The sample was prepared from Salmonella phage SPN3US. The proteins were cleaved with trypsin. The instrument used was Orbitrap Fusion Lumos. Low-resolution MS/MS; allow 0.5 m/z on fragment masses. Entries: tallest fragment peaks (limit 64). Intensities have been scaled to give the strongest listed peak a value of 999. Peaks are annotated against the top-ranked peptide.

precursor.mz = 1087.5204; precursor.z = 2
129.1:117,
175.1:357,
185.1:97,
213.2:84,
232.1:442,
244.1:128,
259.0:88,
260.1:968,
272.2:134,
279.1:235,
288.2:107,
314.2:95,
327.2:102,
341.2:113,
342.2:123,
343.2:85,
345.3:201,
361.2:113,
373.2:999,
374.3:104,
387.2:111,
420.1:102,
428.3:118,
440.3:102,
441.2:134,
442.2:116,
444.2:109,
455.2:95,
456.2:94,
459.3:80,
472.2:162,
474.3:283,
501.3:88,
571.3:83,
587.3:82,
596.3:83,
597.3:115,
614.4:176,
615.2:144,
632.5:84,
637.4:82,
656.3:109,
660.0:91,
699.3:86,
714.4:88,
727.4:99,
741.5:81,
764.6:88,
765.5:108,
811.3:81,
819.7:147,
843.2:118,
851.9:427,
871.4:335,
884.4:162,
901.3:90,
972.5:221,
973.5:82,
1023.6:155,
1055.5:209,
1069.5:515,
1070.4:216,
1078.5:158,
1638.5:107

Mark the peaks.
175.1	y1
232.1	a2
260.1	b2
288.2	y2
345.3	a3
373.2	b3
374.3	b3 isotope
387.2	y3
444.2	a4
472.2	b4
474.3	y4
637.4	y5
851.9	y14²⁺
871.4	y7
901.3	y15²⁺
972.5	y8
973.5	y8 isotope
1055.5	b9-H2O
1078.5	p-H2O²⁺

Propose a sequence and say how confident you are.
C(cam)VIVPNDQM(ox)ETPHYSVLR
Conf.: confident

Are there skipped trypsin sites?
None were missed.

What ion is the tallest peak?
m/z 373.2: b3, the first 3 residues (CVI), charge 1+.

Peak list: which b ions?
b2, b3 and b4.

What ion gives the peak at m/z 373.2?
The identity of the m/z 373.2 peak is b3: the first 3 residues (CVI), charge 1+.